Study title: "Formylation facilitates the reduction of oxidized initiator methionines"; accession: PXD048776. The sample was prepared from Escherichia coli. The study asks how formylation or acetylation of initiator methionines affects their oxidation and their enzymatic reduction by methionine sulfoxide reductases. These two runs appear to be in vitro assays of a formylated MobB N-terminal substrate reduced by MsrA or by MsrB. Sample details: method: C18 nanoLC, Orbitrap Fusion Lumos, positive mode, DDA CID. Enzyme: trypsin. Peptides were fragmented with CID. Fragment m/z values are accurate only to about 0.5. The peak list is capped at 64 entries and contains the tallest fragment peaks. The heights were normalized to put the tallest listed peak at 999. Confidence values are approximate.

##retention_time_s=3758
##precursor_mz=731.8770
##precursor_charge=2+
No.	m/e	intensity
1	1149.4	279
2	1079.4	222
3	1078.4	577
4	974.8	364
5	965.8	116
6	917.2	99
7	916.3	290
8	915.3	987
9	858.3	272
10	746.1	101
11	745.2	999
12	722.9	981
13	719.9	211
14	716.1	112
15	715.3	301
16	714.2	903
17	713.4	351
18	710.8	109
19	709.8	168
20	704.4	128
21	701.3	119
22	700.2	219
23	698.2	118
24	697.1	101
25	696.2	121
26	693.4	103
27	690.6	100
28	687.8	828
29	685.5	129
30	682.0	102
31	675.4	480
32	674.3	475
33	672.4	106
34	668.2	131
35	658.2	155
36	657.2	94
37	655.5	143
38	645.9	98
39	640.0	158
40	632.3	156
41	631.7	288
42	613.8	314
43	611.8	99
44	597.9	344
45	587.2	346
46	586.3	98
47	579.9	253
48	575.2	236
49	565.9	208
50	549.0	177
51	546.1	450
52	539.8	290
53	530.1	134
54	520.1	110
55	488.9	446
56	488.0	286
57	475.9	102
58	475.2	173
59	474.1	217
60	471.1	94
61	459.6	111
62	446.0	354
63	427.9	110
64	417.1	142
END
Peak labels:
546.1 y4
674.3 y5 +Q
745.2 y6 +A
858.3 y7 +I
915.3 y8 +G
1078.4 y9 +Y
539.8 y9++
1149.4 y10 +A
575.2 y10++
631.7 y11++ +I
675.4 y12++ +S
530.1 b5-H2O
587.2 b6-H2O
700.2 b7-H2O
722.9 p-H2O++
701.3 b7-H2O 13C
746.1 y6 13C
916.3 y8 13C
1079.4 y9 13C
Proposed sequence: LSIAYGIAQAM[+31.9898]HR
Certainty: 0.85
Precursor mass error: -0.3 ppm | Share of listed intensity explained: 46% | Backbone bonds with an ion: 9 of 12 | Source protein: Enoyl-[acyl-carrier-protein] reductase [NADH] FabI (fabI, P0AEK5) | Neutral mass: 1461.739 Da | Stretches of unproven order: A10-R13